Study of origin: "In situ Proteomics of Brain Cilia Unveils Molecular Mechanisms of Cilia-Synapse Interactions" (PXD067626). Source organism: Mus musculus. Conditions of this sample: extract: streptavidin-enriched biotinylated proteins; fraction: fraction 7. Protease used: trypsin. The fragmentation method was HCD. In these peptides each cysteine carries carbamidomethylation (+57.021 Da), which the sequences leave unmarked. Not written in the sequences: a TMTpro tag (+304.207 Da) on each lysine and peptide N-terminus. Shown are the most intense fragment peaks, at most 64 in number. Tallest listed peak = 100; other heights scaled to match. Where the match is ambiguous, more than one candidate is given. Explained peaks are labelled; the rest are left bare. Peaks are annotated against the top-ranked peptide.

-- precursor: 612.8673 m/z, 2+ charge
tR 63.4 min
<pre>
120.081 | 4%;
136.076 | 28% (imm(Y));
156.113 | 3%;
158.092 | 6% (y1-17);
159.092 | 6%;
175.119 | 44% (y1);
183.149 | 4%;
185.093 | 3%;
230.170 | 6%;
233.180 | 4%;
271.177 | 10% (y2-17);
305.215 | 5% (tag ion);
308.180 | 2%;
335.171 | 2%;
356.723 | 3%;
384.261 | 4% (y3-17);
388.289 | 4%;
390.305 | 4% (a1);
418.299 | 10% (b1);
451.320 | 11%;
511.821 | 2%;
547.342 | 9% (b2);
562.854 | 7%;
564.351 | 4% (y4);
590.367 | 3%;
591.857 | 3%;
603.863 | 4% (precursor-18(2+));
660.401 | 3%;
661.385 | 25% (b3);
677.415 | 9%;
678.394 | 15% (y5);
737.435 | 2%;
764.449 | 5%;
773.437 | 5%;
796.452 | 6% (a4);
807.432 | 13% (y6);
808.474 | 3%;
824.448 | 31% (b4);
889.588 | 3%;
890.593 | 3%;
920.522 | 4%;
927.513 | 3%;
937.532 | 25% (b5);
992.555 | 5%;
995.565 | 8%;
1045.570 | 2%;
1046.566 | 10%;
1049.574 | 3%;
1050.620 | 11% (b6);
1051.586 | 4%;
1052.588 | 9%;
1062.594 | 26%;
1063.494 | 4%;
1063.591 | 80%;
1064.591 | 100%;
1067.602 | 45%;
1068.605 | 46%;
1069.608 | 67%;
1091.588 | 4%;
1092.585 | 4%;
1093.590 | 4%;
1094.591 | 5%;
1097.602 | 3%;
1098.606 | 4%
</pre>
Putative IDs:
  IENYLLR [85%]
PTMs: only the fixed ones; Chemical formula: C50[13C]7H94N12[15N]2O15; Matched intensity: 32%; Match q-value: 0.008; Source protein: F-actin-uncapping protein LRRC16A (Carmil1, Q6EDY6); Residues: 661-667; Protein's organism: Mus musculus; Measured neutral mass: 1223.720 Da